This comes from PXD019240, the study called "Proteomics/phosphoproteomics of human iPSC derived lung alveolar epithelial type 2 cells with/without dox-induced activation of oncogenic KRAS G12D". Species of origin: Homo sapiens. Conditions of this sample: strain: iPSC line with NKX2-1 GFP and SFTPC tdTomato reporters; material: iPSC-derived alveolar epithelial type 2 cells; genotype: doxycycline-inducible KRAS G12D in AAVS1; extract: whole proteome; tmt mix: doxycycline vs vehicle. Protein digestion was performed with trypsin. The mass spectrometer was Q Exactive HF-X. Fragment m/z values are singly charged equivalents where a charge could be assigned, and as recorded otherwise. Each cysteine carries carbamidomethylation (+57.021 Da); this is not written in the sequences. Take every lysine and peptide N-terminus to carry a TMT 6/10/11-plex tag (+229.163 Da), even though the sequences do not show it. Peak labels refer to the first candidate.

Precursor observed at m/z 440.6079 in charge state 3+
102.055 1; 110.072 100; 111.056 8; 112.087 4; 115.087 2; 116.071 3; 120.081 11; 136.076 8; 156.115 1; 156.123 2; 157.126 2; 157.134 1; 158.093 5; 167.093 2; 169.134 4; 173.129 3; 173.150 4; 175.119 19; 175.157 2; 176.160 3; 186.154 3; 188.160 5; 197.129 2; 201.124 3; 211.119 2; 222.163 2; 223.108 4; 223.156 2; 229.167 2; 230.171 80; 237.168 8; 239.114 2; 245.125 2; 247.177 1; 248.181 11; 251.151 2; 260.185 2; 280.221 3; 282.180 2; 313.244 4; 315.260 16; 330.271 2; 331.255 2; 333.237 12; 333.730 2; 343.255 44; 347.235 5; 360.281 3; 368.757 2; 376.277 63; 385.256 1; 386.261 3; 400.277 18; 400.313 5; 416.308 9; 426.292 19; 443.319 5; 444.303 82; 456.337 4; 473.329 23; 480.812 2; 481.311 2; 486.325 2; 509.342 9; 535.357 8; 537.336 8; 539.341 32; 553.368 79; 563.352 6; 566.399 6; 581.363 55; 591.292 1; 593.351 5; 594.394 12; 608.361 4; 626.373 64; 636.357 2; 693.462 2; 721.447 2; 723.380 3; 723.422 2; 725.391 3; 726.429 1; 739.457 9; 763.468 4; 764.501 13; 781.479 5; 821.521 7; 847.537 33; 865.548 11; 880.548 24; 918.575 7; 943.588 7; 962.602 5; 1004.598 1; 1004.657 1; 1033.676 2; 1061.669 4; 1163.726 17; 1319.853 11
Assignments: 376.277 y(1) +K; 539.341 y(2) +Y; 626.373 y(3) +S; 739.457 y(4) +L; 343.255 b(1) +L; 444.303 b(2) +T; 581.363 b(3) +H; 781.479 b(5) +LS; 608.361 y(3)-H2O; 721.447 y(4)-H2O; 426.292 b(2)-H2O; 563.352 b(3)-H2O; 282.180 b(3)-H2O++; 763.468 b(5)-H2O; 315.260 a(1); 416.308 a(2); 553.368 a(3); 173.129 int. LS-CO; 201.124 int. LS; 211.119 int. TH-CO; 223.156 int. HL-CO; 239.114 int. TH; 251.151 int. HL; 110.072 H immonium; 136.076 Y immonium; 230.171 intact tag
Suggested sequence: LTHLSYK [99%]
Theoretical neutral mass: 1318.8015 Da
Mass error: +0.3 ppm
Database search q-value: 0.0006
Stretches of unproven order: none